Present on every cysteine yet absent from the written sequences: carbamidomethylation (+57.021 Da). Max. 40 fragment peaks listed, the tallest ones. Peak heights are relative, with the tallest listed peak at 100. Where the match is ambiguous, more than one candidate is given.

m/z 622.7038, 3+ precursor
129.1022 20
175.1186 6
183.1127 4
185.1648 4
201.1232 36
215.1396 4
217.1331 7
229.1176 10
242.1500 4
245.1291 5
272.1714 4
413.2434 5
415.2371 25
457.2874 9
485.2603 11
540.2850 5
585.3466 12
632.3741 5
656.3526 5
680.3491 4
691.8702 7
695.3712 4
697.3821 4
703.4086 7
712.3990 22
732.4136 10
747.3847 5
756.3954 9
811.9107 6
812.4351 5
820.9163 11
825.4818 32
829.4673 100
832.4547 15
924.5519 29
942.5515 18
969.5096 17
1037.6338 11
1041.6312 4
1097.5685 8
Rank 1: KVGEALNLVIPFQGKPR (confident)
Modifications: none
Precursor error: +0.5 ppm
Cleavages seen: 9 of 16
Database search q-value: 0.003
From protein: Myosin-binding protein C, fast-type (Mybpc2, Q5XKE0)
Species: Mus musculus
Order not shown by the fragments: K1-N7, G14-K15
Interpreted peaks: 175.1186 y1; 217.1331 PF-28 internal; 245.1291 PF internal; 272.1714 y2; 413.2434 b8(2+); 415.2371 y7(2+); 457.2874 y4; 585.3466 y5; 632.3741 b12-18(2+); 695.3712 b7-17; 712.3990 b7; 732.4136 y6; 812.4351 y7-17; 825.4818 b8; 829.4673 y7; 924.5519 b9; 942.5515 y8; 1037.6338 b10

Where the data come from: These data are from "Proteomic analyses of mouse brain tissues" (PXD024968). organism=Mus musculus. Proteolysis was carried out with trypsin. Fragmentation by HCD; spectra measured on Q Exactive HF.